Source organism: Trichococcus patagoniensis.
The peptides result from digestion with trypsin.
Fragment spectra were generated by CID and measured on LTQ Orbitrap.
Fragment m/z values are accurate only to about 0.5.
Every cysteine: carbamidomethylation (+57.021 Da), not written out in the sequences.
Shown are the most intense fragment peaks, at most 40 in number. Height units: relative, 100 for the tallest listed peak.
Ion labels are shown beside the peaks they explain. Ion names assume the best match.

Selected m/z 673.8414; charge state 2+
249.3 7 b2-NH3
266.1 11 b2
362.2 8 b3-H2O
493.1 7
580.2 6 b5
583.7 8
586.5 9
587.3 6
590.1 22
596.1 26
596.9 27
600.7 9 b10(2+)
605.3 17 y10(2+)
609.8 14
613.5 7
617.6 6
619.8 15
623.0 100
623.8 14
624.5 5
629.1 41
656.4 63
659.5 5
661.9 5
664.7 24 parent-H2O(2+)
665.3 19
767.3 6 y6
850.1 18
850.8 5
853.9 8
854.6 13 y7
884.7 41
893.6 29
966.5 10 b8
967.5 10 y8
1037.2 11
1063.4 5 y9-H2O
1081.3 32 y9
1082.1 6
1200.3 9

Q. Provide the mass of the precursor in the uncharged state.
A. It is 1345.668 Da, since (m/z − 1.00728) × 2 gives that value.

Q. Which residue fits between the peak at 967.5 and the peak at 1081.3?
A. The observed gap, 113.8, agrees with the residue mass of asparagine (N), 114.0.

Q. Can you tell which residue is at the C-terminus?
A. That is lysine (K).

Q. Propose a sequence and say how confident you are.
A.
1) HQNISKEEAYK, probability 99%